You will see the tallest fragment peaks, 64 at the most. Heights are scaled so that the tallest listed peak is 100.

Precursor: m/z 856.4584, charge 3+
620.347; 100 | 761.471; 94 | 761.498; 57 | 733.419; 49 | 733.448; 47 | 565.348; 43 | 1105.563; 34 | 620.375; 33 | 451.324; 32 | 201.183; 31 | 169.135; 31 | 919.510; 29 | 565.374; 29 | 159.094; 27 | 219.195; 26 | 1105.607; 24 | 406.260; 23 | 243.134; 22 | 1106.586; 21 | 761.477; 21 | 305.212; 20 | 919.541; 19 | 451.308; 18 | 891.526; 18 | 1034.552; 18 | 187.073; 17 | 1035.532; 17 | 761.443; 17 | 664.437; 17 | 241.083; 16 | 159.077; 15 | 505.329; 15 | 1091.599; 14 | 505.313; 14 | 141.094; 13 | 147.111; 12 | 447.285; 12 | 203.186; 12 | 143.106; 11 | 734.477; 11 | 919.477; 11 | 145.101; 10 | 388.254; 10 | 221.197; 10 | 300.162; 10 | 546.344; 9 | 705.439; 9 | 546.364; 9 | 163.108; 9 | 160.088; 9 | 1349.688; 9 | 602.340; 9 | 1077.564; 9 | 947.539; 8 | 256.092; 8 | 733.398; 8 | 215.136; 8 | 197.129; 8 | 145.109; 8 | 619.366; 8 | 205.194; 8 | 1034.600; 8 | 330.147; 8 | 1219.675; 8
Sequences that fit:
1. [iTRAQ8plex]-TVDLWN[Deamidated]ALEEGSGEPVNK[iTRAQ8plex] (probable, 90%)
2. [iTRAQ8plex]-TVDLWNALEEGSGEPVNK[iTRAQ8plex] at M+1 (unlikely, 10%)
A deamidated peptide is hard to tell from a heavier isotope of the unmodified one.
Calculated mass: 2566.3376 Da | Error: +6.1 ppm | Explained intensity: 34% | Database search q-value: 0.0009 | Measured neutral mass: 2566.353 Da | Order taken from the database: G11-S12, G13-E14, V16-N17
Fragment matches, assuming the first:
620.347 → b3
733.448 → b4
1105.563 → b7
451.324 → y1
919.510 → b5
159.094 → W immonium
406.260 → b1
761.477 → y4
305.212 → intact tag
891.526 → a5
1034.552 → b6
664.437 → y3
505.329 → b2
1091.599 → y8
1349.688 → y10
602.340 → b3-H2O
947.539 → y6

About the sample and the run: The sample analysed here came from Arachis hypogaea. Sample details: run type: fraction series; material: shell; extract: high-pH reversed-phase peptide fraction; itraq channels: mixed treatment conditions. Digestion protease: trypsin. Note that the instrument was TripleTOF 5600.